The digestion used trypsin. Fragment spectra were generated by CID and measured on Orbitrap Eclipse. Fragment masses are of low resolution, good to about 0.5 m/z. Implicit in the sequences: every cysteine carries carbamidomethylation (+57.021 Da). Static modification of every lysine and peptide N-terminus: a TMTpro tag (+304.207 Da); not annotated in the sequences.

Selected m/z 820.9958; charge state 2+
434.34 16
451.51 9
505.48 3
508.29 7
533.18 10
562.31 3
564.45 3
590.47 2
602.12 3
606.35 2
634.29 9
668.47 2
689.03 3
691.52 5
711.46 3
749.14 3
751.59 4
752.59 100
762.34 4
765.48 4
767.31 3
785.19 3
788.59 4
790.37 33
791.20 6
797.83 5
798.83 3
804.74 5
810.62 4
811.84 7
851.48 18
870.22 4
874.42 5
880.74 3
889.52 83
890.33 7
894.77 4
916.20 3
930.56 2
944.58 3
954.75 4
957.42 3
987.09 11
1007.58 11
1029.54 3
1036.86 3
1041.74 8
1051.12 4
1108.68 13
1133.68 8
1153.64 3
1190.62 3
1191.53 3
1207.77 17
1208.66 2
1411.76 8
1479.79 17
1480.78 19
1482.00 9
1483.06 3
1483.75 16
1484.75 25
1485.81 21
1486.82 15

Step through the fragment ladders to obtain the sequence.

Precursor m/z = 820.9958, charge = 2+, neutral mass = 1639.977 Da.

y ions in order from the C-terminus, measured from water plus a proton (19.018):
y1 451.51: +432.49 = K(+304.21)
y2 508.29: +56.78 = G
y4 752.59: +244.30 = perhaps D + E, or F + P, or L/I + M, or M(+15.99) + P (order unknown)
y5 851.48: +98.89 = V
y ion 1007.58: +156.10 = perhaps R, or G + V (order unknown)
y ion 1108.68: +101.10 = T
y ion 1207.77: +99.09 = V
Gap between the last y ion and the whole peptide (MH+): 433.21 = E with the terminal +304.21

For the b series, read from the N-terminus and start from a proton (1.007):
b1 434.34: +433.33 = E with the terminal +304.21
b2 533.18: +98.84 = V
b3 634.29: +101.11 = T
b4 691.52: +57.23 = G
b5 790.37: +98.85 = V
b6 889.52: +99.15 = V
b8 1133.68: +244.16 = perhaps D + E, or F + P, or L/I + M, or M(+15.99) + P (order unknown)
Whole peptide (MH+, less water) minus the last b ion: 489.29 = perhaps G + K(+304.21) (order unknown)

From these steps alone: EVTGVV{244.16}GK.

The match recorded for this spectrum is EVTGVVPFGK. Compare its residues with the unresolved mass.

- PF: calculated 244.121, observed 244.16
The whole peptide comes to 1639.979 Da, against 1639.977 measured.

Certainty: secure, 99%
Peak labels: y1 +K (451.51) | y2 +G (508.29) | y4 +PF (752.59) | y5 +V (851.48) | y7 +GV (1007.58) | y8 +T (1108.68) | y9 +V (1207.77) | b1 +E (434.34) | b2 +V (533.18) | b3 +T (634.29) | b4 +G (691.52) | b5 +V (790.37) | b6 +V (889.52) | b8 +PF (1133.68) | a2 (505.48) | a3 (606.35) | b5 M+1 (791.20) | b6 M+1 (890.33) | y9 M+1 (1208.66)